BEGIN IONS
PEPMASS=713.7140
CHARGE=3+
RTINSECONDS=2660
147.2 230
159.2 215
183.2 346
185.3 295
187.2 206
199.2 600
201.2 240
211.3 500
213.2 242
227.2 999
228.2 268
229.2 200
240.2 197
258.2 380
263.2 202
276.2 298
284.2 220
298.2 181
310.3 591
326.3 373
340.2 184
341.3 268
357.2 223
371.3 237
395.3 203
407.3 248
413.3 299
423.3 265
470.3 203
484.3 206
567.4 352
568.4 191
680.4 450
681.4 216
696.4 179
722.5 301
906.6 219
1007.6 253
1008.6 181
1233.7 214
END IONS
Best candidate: KEPLVLPEPEGEVTTLMEK
Chance of being right: 99%
Bonds covered: 9 of 18; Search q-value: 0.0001; Protein: Protein held out wings isoform X1 (LOC725878, A0A7M7MGP9); Location: 59-77; Taxon: Apis mellifera; Precursor neutral mass: 2138.120 Da
Peak identities:
y1: 147.2
b2-H2O: 240.2
b2: 258.2
y2: 276.2
b5(2+): 284.2
y3: 407.3
b5: 567.4
b6: 680.4
b6 iso1: 681.4
y6: 722.5
b8: 906.6
y9: 1007.6
y9 iso1: 1008.6
y11: 1233.7

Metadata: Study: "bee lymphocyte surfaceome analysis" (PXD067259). Sample origin: Apis mellifera. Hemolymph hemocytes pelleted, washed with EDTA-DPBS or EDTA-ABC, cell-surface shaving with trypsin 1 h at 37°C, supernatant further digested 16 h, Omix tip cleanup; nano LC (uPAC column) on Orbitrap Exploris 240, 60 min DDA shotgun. Experimental condition: material: hemocytes; extract: cell-surface tryptic shaving peptides. The enzyme used for digestion was trypsin. MS instrument: Orbitrap Exploris 240 | fragmentation: HCD. MS2 resolution: low (0.5 m/z tolerance).